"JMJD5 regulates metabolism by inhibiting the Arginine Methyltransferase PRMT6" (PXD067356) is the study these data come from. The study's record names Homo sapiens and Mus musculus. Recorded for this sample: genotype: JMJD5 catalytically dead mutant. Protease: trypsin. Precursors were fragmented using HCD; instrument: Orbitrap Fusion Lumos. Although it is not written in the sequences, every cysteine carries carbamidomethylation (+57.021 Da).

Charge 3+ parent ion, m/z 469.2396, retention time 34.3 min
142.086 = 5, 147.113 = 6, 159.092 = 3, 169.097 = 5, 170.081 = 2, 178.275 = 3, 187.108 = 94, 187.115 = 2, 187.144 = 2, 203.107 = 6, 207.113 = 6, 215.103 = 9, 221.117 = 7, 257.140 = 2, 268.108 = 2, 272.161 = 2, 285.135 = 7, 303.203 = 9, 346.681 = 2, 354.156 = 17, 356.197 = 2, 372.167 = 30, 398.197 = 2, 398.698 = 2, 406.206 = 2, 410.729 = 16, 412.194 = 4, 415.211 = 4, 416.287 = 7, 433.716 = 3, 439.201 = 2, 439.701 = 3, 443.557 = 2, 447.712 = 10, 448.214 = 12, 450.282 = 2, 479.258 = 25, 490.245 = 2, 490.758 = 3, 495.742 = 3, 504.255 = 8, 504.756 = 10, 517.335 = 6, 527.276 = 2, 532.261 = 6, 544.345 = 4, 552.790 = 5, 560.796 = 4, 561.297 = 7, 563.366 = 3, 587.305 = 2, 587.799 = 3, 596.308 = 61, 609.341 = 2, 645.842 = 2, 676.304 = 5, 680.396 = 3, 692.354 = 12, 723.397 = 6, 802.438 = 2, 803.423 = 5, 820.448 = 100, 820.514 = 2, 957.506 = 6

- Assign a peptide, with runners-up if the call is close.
  DVSFHPCIRFK
Reliability: secure, 99%

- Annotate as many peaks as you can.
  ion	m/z
y1	147.113
y3	450.282
y4	563.366
y5	723.397
y6	820.448
y6^2	410.729
y7	957.506
y7^2	479.258
y8^2	552.790
y9^2	596.308
y10^2	645.842
b2	215.103
y6-17	803.423
y9-18^2	587.305
y9-17^2	587.799
a2	187.108
int. FH-28	257.140
int. FH	285.135
int. SFH-18	354.156
int. SFH	372.167
int. PCIR	527.276

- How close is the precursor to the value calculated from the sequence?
  Against the calculated m/z of 469.2397, the error is -0.2 ppm.

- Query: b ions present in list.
  b2.

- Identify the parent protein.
  AP-3 complex subunit mu-1 (AP3M1, Q9Y2T2, Homo sapiens), residues 230 to 240; number of other genes with the same peptide: 1.